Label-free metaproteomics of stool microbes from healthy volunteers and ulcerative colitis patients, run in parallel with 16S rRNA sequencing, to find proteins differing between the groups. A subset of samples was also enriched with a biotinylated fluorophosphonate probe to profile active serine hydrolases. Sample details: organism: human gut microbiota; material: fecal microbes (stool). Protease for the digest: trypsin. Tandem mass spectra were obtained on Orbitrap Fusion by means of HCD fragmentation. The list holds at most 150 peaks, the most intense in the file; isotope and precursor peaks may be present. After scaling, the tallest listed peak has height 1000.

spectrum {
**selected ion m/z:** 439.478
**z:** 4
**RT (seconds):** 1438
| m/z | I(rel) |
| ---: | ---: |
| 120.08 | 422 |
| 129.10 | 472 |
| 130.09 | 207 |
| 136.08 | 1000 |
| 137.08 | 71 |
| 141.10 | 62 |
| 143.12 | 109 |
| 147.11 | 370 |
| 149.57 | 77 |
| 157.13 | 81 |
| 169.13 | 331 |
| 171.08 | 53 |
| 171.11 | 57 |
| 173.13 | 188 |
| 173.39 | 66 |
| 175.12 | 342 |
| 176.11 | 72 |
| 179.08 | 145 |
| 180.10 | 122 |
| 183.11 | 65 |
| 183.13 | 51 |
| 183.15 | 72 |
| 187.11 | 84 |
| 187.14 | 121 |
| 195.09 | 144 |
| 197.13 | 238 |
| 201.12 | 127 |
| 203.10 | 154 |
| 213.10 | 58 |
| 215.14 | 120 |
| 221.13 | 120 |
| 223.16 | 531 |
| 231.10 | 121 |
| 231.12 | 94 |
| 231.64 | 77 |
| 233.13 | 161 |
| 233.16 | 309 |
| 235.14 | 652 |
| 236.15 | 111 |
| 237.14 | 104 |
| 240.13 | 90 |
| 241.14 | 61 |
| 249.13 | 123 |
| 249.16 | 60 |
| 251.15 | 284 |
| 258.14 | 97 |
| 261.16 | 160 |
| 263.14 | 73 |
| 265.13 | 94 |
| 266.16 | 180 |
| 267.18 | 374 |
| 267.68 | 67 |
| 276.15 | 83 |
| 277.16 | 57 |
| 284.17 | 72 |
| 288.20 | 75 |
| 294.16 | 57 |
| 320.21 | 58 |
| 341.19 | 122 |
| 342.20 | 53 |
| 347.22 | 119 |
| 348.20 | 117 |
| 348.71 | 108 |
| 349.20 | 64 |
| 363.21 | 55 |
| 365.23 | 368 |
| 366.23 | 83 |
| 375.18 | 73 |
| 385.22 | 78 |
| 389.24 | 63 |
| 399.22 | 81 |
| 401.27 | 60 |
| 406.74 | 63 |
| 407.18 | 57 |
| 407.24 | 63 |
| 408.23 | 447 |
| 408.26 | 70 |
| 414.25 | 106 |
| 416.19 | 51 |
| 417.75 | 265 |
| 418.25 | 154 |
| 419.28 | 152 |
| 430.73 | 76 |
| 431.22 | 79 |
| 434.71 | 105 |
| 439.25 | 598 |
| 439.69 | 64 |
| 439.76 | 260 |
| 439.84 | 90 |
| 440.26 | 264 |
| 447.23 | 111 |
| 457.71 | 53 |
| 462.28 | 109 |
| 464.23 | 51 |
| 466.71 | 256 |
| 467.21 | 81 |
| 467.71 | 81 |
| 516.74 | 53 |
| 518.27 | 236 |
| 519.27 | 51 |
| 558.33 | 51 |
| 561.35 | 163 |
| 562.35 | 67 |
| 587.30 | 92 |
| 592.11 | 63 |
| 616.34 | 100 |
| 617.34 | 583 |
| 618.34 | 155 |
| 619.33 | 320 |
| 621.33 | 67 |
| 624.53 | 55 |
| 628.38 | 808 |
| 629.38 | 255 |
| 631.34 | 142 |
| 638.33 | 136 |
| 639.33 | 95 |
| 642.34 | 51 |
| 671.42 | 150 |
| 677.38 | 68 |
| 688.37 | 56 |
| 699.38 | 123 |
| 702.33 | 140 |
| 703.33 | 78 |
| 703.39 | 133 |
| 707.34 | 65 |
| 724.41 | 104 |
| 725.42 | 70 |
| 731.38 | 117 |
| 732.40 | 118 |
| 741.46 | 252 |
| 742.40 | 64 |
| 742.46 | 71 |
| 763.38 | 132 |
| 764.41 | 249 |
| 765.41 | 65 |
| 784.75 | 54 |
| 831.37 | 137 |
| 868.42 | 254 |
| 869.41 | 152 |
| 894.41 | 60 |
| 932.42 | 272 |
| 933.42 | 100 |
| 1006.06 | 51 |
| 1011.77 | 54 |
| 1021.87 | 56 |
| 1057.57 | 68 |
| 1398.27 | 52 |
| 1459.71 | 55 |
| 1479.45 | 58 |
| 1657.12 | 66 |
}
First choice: unassigned
Neutral mass: 1753.883 Da